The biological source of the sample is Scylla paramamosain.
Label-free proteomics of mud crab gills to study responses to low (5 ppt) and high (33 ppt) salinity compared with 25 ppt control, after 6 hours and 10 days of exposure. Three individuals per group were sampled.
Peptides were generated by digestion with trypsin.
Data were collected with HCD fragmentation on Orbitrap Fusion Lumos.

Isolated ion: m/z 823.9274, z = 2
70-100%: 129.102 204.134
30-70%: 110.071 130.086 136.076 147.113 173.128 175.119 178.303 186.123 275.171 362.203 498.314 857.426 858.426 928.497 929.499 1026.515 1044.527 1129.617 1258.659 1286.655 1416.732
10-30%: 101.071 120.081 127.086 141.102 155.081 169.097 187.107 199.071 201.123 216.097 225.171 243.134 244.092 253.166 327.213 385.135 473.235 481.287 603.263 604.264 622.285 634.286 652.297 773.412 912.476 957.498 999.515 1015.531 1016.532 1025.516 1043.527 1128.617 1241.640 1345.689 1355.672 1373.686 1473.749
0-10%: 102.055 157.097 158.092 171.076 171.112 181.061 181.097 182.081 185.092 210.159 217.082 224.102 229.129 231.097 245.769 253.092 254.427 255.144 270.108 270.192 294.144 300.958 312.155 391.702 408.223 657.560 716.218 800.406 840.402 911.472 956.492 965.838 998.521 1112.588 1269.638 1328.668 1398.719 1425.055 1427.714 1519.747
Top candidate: RLGPGW[Dioxidation]TGVSIESAGK (85%)
Modifications: dioxidation on W6; Monoisotopic mass: 1645.8424 Da; Bond coverage: 11 of 15; Neutral mass: 1645.840 Da; Order taken from the database: R1-L2, P4-G5, W6-T7, I11-E12
Assigned peaks: 147.113 -> y1 +K, 204.134 -> y2 +G, 275.171 -> y3 +A, 362.203 -> y4 +S, 270.192 -> b2 +RL, 327.213 -> b3 +G, 481.287 -> b5 +PG, 800.406 -> b7 +W[Dioxidation]T, 857.426 -> b8 +G, 956.492 -> b9 +V, 1043.527 -> b10 +S, 129.102 -> y1-H2O, 130.086 -> y1-NH3, 186.123 -> y2-H2O, 187.107 -> y2-NH3, 473.235 -> y5-H2O, 253.166 -> b2-NH3, 840.402 -> b8-NH3, 1025.516 -> b10-H2O, 928.497 -> a9, 1015.531 -> a10, 216.097 -> int SAG, 102.055 -> imm E, 1016.532 -> a10 iso1